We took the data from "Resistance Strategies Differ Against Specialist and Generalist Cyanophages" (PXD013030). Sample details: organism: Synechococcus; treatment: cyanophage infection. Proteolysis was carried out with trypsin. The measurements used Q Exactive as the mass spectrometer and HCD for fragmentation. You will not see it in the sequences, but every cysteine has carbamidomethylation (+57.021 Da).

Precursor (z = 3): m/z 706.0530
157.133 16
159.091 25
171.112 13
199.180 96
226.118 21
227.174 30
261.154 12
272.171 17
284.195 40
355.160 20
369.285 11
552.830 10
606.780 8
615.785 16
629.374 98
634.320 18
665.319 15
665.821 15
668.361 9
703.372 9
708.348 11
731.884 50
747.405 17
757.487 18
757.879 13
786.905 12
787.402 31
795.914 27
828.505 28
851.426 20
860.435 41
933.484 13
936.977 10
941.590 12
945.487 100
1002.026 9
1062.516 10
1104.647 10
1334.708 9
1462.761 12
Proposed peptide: IIGLEQGADDYLGK(+14.02)PFLPR (0.90)
Modifications: methylation on K14
Molecular formula: C98H154N24O28
Calculated mass: 2115.1364 Da
Error: +0.3 ppm
Intensity explained: 72%
Bond coverage: 13 of 18
Identified fragments: 272.171 (y2); 629.374 (y5); 828.505 (y7); 941.590 (y8); 1104.647 (y9); 552.830 (y9^2); 1334.708 (y11); 703.372 (y12^2); 1462.761 (y13); 731.884 (y13^2); 795.914 (y14^2); 860.435 (y15^2); 945.487 (y17^2); 1002.026 (y18^2); 227.174 (b2); 284.195 (b3); 786.905 (y14-H2O^2); 787.402 (y14-NH3^2); 851.426 (y15-H2O^2); 936.977 (y17-NH3^2); 199.180 (a2); 171.112 (internal IG)